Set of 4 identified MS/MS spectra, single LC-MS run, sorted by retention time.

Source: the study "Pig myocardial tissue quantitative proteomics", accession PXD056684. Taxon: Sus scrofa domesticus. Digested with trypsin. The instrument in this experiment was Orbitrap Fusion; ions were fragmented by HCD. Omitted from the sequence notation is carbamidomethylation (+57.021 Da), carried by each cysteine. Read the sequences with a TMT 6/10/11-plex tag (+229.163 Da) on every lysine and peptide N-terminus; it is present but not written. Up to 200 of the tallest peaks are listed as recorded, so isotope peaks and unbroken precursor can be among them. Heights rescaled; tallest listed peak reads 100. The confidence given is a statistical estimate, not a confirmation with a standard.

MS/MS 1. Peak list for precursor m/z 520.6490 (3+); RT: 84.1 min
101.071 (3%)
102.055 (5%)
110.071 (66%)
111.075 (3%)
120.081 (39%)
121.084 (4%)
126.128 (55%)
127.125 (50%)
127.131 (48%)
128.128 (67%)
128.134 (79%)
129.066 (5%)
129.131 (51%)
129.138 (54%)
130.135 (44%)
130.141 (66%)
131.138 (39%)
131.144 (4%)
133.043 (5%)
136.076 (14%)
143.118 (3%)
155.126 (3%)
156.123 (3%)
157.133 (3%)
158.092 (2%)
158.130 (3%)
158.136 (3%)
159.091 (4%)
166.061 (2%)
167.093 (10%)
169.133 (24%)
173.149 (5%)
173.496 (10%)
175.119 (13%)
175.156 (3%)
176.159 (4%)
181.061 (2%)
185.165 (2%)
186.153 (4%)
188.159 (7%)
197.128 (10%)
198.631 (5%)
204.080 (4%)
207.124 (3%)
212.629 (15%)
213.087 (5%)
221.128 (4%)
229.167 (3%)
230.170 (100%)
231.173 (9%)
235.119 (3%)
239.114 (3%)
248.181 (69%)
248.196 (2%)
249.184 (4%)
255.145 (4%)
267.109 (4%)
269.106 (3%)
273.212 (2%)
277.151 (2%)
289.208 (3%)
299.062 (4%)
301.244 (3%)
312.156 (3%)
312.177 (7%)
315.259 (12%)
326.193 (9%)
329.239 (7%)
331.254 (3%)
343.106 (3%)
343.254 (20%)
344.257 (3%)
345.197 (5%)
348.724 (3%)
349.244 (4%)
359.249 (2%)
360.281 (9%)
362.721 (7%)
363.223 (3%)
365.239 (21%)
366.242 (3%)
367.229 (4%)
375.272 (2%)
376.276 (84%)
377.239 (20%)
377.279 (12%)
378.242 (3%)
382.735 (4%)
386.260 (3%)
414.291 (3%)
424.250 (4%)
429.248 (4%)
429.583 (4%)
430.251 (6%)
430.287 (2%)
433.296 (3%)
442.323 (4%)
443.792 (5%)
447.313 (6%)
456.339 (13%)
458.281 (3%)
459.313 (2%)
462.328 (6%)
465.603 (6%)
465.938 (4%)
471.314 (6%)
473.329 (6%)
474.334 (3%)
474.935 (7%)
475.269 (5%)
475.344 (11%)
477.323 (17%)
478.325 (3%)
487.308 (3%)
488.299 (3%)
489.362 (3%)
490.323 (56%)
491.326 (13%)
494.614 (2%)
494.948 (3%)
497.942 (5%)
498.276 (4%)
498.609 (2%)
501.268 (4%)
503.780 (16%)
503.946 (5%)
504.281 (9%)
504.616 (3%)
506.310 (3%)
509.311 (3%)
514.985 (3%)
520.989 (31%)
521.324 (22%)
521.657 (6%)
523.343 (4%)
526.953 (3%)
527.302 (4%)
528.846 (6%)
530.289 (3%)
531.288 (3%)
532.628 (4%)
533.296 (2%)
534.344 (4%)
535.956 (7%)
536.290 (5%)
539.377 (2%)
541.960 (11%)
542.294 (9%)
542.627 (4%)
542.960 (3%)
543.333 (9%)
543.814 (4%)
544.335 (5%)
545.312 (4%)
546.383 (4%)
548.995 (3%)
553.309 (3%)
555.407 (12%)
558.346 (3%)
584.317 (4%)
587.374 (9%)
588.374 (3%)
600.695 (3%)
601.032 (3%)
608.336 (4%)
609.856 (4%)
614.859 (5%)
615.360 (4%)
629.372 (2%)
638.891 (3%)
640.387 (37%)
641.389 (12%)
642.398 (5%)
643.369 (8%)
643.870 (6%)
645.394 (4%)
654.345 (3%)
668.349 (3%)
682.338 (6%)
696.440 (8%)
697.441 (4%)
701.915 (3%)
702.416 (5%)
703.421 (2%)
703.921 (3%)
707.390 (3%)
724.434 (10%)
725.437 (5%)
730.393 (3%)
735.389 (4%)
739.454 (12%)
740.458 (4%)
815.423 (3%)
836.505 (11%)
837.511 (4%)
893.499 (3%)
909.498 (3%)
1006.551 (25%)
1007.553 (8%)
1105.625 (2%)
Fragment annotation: y1 = 376.276, y2 = 477.323, y3 = 640.387, y4 = 739.454, y5 = 836.505, b1 = 377.239, b2 = 490.323, b3 = 587.374, b4 = 724.434, b4++ = 362.721, y1-NH3 = 359.249, y2-H2O = 459.313, y7-NH3++ = 527.302, a1 = 349.244, a2 = 462.328, a4 = 696.440, imm. H = 110.071, imm. F = 120.081, imm. Y = 136.076, whole tag = 230.170, reporter = 126.128, reporter = 127.125, reporter = 127.131, reporter = 128.128, reporter = 128.134, reporter = 129.131, reporter = 129.138, reporter = 130.135, reporter = 130.141, reporter = 131.138, reporter = 131.144, imm. H M+1 = 111.075, imm. F M+1 = 121.084, whole tag M+1 = 231.173, b4++ M+1 = 363.223, y1 M+1 = 377.279, b1 M+1 = 378.242, y2 M+1 = 478.325, b2 M+1 = 491.326, b3 M+1 = 588.374, y3 M+1 = 641.389, y3 M+2 = 642.398, a4 M+1 = 697.441, b4 M+1 = 725.437, y4 M+1 = 740.458, y5 M+1 = 837.511
First choice: FLPHPVYTK - 99%
Elemental formula: C71[13C]8H120N14[15N]2O16 | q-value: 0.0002

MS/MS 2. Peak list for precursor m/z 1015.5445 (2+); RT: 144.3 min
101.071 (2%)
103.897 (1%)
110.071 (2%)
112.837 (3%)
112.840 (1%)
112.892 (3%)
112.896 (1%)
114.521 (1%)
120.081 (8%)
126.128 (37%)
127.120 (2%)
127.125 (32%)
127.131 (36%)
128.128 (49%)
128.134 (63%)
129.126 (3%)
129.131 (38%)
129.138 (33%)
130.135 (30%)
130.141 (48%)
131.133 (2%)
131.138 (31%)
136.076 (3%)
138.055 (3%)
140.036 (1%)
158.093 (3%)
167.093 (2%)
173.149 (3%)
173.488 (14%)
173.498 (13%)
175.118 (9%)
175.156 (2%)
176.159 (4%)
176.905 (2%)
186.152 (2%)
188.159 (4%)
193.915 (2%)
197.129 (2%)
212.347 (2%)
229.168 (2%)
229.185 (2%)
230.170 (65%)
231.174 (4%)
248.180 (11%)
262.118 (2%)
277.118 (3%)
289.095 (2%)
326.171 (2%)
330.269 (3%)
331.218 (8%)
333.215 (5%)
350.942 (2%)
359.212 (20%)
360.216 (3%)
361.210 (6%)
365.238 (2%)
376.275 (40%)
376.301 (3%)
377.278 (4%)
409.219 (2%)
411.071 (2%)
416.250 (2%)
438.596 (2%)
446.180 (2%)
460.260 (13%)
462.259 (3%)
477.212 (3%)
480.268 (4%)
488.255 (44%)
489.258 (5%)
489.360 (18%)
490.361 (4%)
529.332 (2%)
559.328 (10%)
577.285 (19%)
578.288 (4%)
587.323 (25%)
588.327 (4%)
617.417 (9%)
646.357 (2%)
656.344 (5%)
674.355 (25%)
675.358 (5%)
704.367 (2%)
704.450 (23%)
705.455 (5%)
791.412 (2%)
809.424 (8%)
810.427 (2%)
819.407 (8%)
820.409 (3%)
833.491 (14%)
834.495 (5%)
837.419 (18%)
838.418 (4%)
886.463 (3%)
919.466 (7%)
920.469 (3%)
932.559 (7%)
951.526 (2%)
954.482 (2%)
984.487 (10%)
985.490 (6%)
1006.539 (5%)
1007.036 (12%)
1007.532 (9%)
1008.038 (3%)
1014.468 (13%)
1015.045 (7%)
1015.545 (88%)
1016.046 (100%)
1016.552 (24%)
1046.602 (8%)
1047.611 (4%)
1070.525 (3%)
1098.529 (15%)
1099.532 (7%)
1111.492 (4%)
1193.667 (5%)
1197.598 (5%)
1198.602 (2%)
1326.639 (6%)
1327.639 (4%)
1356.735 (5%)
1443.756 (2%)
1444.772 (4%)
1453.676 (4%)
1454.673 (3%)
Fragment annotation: y1 = 376.275, y2 = 489.360, y3 = 617.417, y4 = 704.450, y5 = 833.491, y6 = 932.559, y7 = 1046.602, y8 = 1193.667, y9 = 1356.735, y10 = 1443.756, b1 = 359.212, b2 = 488.255, b3 = 587.323, b4 = 674.355, b5 = 837.419, b6 = 984.487, b7 = 1098.529, b8 = 1197.598, b9 = 1326.639, b4-H2O = 656.344, b5-H2O = 819.407, a1 = 331.218, a2 = 460.260, a3 = 559.328, a4 = 646.357, a5 = 809.424, prec-H2O++ = 1006.539, prec-NH3++ = 1007.036, prec++ = 1015.545, internal FN = 262.118, imm. Q = 101.071, imm. F = 120.081, imm. Y = 136.076, whole tag = 230.170, reporter = 126.128, reporter = 127.120, reporter = 127.125, reporter = 127.131, reporter = 128.128, reporter = 128.134, reporter = 129.126, reporter = 129.131, reporter = 129.138, reporter = 130.135, reporter = 130.141, reporter = 131.133, reporter = 131.138, whole tag M+1 = 231.174, b1 M+1 = 360.216, y1 M+1 = 377.278, b2 M+1 = 489.258, y2 M+1 = 490.361, b3 M+1 = 588.327, b4 M+1 = 675.358, y4 M+1 = 705.455, a5 M+1 = 810.427, b5-H2O M+1 = 820.409, y5 M+1 = 834.495, b5 M+1 = 838.418, b6 M+1 = 985.490, prec-NH3++ M+1 = 1007.532, prec-NH3++ M+2 = 1008.038, prec++ M+1 = 1016.046, prec++ M+2 = 1016.552, y7 M+1 = 1047.611, b7 M+1 = 1099.532, b8 M+1 = 1198.602, b9 M+1 = 1327.639
First choice: EEVSYFNVESQLK - 99%
Elemental formula: C86[13C]8H146N18[15N]2O29 | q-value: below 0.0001

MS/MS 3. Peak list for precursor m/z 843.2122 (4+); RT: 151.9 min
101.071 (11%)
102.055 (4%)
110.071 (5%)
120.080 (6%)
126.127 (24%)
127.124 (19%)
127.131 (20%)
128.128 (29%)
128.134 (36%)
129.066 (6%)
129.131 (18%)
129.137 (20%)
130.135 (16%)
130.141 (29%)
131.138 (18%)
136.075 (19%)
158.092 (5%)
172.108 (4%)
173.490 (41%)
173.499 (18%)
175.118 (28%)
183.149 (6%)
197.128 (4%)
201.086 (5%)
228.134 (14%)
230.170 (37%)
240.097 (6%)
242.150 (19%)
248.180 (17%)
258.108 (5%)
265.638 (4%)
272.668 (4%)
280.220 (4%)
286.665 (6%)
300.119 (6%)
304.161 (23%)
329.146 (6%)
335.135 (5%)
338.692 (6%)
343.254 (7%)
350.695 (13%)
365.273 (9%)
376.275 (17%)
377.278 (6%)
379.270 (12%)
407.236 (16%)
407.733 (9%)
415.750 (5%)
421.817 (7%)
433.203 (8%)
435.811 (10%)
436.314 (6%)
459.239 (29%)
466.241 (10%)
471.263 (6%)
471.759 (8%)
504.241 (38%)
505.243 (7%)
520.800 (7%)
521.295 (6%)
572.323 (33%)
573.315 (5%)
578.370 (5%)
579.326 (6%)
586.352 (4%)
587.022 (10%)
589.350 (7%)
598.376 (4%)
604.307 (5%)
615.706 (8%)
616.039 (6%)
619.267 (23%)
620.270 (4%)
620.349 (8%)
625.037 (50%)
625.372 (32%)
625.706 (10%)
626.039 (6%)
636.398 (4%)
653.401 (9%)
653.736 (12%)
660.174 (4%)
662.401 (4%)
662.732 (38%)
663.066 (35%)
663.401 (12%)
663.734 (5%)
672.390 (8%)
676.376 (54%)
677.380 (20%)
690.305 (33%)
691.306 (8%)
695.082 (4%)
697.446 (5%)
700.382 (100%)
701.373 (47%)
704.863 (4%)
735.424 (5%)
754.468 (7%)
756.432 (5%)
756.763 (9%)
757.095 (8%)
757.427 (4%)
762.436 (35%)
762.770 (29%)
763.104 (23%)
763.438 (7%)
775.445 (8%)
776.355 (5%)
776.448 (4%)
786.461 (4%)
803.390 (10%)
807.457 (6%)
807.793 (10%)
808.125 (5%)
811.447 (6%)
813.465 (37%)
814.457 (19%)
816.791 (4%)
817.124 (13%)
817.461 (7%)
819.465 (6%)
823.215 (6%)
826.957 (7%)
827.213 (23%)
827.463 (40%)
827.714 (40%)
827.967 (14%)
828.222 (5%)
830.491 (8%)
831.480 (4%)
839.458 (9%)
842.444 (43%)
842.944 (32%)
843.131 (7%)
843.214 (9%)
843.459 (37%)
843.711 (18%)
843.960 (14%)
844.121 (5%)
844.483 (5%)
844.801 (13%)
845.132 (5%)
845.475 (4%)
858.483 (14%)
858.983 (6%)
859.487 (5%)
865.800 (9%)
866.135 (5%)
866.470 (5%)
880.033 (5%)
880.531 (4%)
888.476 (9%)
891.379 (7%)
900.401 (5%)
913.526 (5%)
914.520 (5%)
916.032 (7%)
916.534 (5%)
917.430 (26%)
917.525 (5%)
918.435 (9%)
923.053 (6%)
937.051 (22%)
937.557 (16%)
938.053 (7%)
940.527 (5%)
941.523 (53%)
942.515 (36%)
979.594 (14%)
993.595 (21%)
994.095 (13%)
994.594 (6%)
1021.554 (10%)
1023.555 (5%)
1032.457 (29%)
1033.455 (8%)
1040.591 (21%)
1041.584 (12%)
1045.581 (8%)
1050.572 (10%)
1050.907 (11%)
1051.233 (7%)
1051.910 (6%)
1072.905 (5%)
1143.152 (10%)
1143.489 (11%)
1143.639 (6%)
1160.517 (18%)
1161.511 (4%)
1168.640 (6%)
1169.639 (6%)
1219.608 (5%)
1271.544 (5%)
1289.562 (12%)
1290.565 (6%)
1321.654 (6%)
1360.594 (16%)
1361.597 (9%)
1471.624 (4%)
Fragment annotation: y1 = 175.118, y4 = 466.241, y5 = 579.326, y6 = 676.376, y6++ = 338.692, y7 = 775.445, b3++ = 379.270, b4++ = 435.811, b10++ = 880.033, b10+++ = 587.022, b11++ = 937.051, b11+++ = 625.037, b12++ = 993.595, b12+++ = 662.732, b13+++ = 695.082, b15++ = 1143.152, b15+++ = 762.436, b16+++ = 816.791, b17+++ = 865.800, y1-NH3 = 158.092, y8-CH4SO = 858.483, prec-CH4SO++++ = 827.213, prec++++ = 843.214, internal PSD = 300.119, imm. E = 102.055, imm. F = 120.080, imm. Y = 136.075, whole tag = 230.170, reporter = 126.127, reporter = 127.124, reporter = 127.131, reporter = 128.128, reporter = 128.134, reporter = 129.131, reporter = 129.137, reporter = 130.135, reporter = 130.141, reporter = 131.138, b4++ M+1 = 436.314, b11+++ M+1 = 625.372, b11+++ M+2 = 625.706, b11+++ M+3 = 626.039, b12+++ M+1 = 663.066, b12+++ M+2 = 663.401, b12+++ M+3 = 663.734, y6 M+1 = 677.380, b15+++ M+1 = 762.770, b15+++ M+2 = 763.104, b15+++ M+3 = 763.438, y7 M+1 = 776.448, prec-CH4SO++++ M+1 = 827.463, prec-CH4SO++++ M+2 = 827.714, prec-CH4SO++++ M+3 = 827.967, y8-CH4SO M+1 = 859.487, b17+++ M+1 = 866.135, b17+++ M+2 = 866.470, b10++ M+1 = 880.531, b11++ M+1 = 937.557, b11++ M+2 = 938.053, b12++ M+1 = 994.095, b12++ M+2 = 994.594
First choice: KGLLSGEEKENLPSDYM[Oxidation]VPIFSGR - 90%
Elemental formula: C142[13C]12H248N33[15N]3O45S | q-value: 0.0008
Probably co-isolated: NDLQLQVQAEQDNLADAEER (3+), giving y2 = 304.161, y3 = 433.203, b2 = 459.239, y4 = 504.241, b3 = 572.323, y5 = 619.267, y6 = 690.305, b4 = 700.382, y7 = 803.390, b5 = 813.465, y8 = 917.430, b6 = 941.523, y9 = 1032.457, b7 = 1040.591, y10 = 1160.517, y11 = 1289.562, y12 = 1360.594

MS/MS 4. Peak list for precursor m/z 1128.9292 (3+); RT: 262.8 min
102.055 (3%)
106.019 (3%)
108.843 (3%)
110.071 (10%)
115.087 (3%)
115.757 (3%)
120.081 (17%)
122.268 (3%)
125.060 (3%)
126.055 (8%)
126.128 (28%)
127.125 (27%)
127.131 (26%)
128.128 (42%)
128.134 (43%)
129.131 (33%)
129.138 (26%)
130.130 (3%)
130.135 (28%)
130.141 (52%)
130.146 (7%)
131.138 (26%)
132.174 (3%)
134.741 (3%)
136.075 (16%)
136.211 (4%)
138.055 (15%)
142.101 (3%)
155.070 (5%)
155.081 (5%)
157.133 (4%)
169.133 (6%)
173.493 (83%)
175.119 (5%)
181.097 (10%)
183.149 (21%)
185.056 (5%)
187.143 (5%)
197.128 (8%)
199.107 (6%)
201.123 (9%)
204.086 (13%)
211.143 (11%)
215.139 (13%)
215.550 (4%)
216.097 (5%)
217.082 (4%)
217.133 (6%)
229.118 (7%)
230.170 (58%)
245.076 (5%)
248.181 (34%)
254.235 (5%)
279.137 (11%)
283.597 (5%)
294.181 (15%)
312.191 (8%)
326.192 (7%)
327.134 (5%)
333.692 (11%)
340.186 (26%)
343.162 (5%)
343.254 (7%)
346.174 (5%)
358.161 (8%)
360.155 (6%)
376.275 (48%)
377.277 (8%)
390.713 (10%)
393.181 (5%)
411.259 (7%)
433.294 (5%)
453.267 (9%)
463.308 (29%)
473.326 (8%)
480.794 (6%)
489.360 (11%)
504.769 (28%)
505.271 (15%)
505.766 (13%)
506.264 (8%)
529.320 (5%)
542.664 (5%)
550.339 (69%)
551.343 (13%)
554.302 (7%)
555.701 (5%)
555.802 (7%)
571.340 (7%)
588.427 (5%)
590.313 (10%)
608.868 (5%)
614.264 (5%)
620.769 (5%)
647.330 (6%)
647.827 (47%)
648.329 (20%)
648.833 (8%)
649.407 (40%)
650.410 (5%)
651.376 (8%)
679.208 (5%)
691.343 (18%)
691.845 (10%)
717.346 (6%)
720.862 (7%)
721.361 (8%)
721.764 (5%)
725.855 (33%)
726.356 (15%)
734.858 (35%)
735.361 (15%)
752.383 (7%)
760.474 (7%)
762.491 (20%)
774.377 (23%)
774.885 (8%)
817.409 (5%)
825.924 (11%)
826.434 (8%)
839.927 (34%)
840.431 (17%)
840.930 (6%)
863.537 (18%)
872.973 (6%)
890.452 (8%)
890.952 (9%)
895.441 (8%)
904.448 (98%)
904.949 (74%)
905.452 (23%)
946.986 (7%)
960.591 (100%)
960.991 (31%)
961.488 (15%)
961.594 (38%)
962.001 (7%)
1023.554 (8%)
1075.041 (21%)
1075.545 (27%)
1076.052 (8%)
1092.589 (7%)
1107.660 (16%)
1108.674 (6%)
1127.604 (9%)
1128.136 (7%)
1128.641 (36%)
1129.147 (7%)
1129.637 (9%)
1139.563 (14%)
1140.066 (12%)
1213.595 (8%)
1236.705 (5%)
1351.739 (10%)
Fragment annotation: y1 = 376.275, y2 = 463.308, y3 = 550.339, y4 = 649.407, y5 = 762.491, y6 = 863.537, y7 = 960.591, y8 = 1107.660, y9 = 1236.705, y10 = 1351.739, b1 = 343.254, b7 = 1092.589, b8++ = 590.313, b9++ = 647.827, b10++ = 691.343, b11++ = 734.858, b13++ = 839.927, b14++ = 904.448, b15++ = 960.991, b17++ = 1075.041, b18++ = 1139.563, b11-H2O++ = 725.855, b12-H2O++ = 774.377, b14-H2O++ = 895.441, internal PT-H2O = 181.097, internal PI-CO = 183.149, internal TL-CO = 187.143, internal TL-H2O = 197.128, internal PT = 199.107, internal ID-CO = 201.123, internal PI = 211.143, internal TL = 215.139, internal ES = 217.082, internal ID = 229.118, internal DE = 245.076, internal PTL-H2O = 294.181, internal PTL = 312.191, internal PIE = 340.186, internal FPT = 346.174, internal IDE = 358.161, internal PTLV = 411.259, internal PIEI = 453.267, imm. E = 102.055, imm. F = 120.081, whole tag = 230.170, reporter = 126.128, reporter = 127.125, reporter = 127.131, reporter = 128.128, reporter = 128.134, reporter = 129.131, reporter = 129.138, reporter = 130.130, reporter = 130.135, reporter = 130.141, reporter = 130.146, reporter = 131.138, y1 M+1 = 377.277, y3 M+1 = 551.343, b9++ M+1 = 648.329, b9++ M+2 = 648.833, y4 M+1 = 650.410, b10++ M+1 = 691.845, b11-H2O++ M+1 = 726.356, b11++ M+1 = 735.361, b12-H2O++ M+1 = 774.885, b13++ M+1 = 840.431, b13++ M+2 = 840.930, b14++ M+1 = 904.949, b14++ M+2 = 905.452, b15++ M+1 = 961.488, y7 M+1 = 961.594, b17++ M+1 = 1075.545, b17++ M+2 = 1076.052, b18++ M+1 = 1140.066
First choice: IRESETFSDSSPIEIIDEFPTLVSSK - 99%
Elemental formula: C145[13C]8H244N32[15N]2O51 | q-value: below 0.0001 | Organism: Sus scrofa